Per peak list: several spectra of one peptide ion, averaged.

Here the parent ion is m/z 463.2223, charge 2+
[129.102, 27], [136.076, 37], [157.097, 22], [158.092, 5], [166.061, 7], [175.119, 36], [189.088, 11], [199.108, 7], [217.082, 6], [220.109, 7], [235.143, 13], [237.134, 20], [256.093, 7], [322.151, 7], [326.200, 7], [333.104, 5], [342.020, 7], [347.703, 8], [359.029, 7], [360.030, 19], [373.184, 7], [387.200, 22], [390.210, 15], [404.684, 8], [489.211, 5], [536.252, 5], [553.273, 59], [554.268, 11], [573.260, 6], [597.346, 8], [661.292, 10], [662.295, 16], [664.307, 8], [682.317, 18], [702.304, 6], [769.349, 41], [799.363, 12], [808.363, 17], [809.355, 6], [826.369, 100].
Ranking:
1) VGSEYNTR - near certain
PTMs: none
Elemental formula: C38H60N12O15
From protein: Galactokinase (galK, P0A6T3)
Protein's organism: Escherichia coli
Residues the ladder does not order: N6-T7
Peak identities: y1 +R 175.119, y3 +NT 390.210, y4 +Y 553.273, y5 +E 682.317, y6 +S 769.349, y7 +G 826.369, b2 +VG 157.097, y1-NH3 158.092, y5-H2O 664.307, y7-H2O 808.363, y7-H2O²⁺ 404.684, a2 129.102, internal SE-CO 189.088, internal SE 217.082, immonium Y 136.076, y4 iso1 554.268, y7-H2O iso1 809.355

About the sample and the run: Sample: Escherichia coli. The data were collected using HCD fragmentation.